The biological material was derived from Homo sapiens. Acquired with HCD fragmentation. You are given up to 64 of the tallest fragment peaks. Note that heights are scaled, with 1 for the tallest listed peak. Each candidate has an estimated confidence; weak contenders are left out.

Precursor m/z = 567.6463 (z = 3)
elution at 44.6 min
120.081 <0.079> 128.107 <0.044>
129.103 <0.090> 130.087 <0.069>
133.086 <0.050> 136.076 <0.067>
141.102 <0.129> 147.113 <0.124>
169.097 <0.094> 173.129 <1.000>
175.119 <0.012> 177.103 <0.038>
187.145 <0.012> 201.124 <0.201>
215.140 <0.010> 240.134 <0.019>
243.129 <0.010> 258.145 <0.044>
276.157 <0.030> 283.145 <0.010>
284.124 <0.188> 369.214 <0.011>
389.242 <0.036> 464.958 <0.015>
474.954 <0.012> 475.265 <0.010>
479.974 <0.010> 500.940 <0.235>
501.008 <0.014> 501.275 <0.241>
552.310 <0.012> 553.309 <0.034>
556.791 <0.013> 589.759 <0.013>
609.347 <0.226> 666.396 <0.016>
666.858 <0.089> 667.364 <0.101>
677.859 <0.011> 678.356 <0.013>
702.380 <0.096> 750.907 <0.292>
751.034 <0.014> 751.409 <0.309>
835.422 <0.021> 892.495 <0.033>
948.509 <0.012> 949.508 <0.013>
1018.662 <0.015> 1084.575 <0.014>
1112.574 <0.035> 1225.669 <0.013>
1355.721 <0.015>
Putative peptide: SLPADIRLPEGYLEK
Confidence: 0.99
Precursor mass error: +1.5 ppm
Labelled peaks:
mz,ion
173.129,a2
751.409,y13++ isotope
750.907,y13++
501.275,y13+++ isotope
500.940,y13+++
609.347,y10++
201.124,b2
284.124,internal PAD
141.102,internal PA-CO
147.113,y1
667.364,y11++ isotope
702.380,y12++
169.097,internal PA
129.103,y1-H2O
666.858,y11++
130.087,y1-NH3
136.076,immonium Y
258.145,y2-H2O
389.242,y3
553.309,internal PADIR
276.157,y2
835.422,y7
666.396,internal PADIRL
949.508,y8 isotope
552.310,y4
948.509,y8
369.214,b4